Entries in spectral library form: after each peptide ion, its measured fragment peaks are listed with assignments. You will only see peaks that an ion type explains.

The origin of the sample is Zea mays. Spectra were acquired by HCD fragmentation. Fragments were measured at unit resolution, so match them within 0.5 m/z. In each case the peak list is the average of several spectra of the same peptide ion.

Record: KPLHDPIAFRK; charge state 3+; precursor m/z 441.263
983.69|4.7 <y(8)>
847.59|5.3 <y(7) M+1>
846.57|14.9 <y(7)>
732.54|25.5 <y(6) M+1>
731.55|90.5 <y(6)>
688.48|5.4 <b(6)>
635.49|6.7 <y(5) M+1>
634.49|27.2 <y(5)>
597.48|8.8 <y(10)^2>
592.38|5.8 <b(5) M+1>
591.42|28.8 <b(5)>
575.35|4.6 <b(5)-NH3 M+1>
574.40|17.7 <b(5)-NH3>
522.40|19.0 <y(4) M+1>
521.41|100.0 <y(4)>
504.37|11.0 <y(4)-NH3>
492.45|20.7 <y(8)^2>
476.33|8.6 <b(4)>
459.33|7.8 <b(4)-NH3>
450.38|15.7 <y(3)>
433.34|8.0 <y(3)-NH3>
366.34|27.6 <y(6)^2 or y(9)^3>
344.89|8.7 <b(6)^2>
339.31|5.7 <b(3)>
322.33|13.9 <b(3)-NH3>
321.36|9.8 <b(3)-H2O>
296.18|9.9 <b(5)^2>
286.30|7.1 <y(2)-NH3>
226.17|5.1 <b(2)>
209.17|4.0 <b(2)-NH3>
147.20|8.3 <y(1)>
How sure: 99%

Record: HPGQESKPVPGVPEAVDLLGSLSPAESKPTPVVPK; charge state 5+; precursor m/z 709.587
1336.82|6.2 <y(13)>
1293.70|6.5 <b(13)-NH3>
1250.83|17.3 <y(12) M+1>
1249.83|27.8 <y(12)>
1214.71|9.1 <b(12) M+1>
1213.67|18.7 <b(12)>
967.20|10.9 <b(19)-H2O^2>
961.59|9.7 <b(9) M+1>
960.61|16.1 <b(9)>
953.67|7.4 <y(9) M+1>
952.70|10.4 <y(9)>
919.75|31.4 <b(18)^2>
910.78|13.1 <y(18)^2 or b(18)-H2O^2>
865.60|7.2 <y(8)>
863.20|100.0 <b(17)^2>
854.24|59.0 <y(17)^2>
805.65|9.7 <b(16)^2>
797.73|77.7 <y(16)^2>
756.19|44.1 <b(15)^2>
738.57|11.2 <y(7) M+1>
737.60|21.1 <y(7)>
725.65|10.7 <y(14)^2>
720.63|25.1 <b(14)^2>
669.12|29.3 <y(13)^2>
625.58|39.5 <y(12)^2>
607.53|52.5 <b(12)^2 or y(18)^3>
541.43|6.8 <y(10)^2>
539.49|9.2 <y(5)>
343.29|9.6 <y(3)>
244.20|71.9 <y(2)>
235.15|42.6 <b(2)>
227.18|21.6 <y(2)-NH3>
226.19|17.6 <y(2)-H2O>
147.09|12.2 <y(1)>
How sure: 99%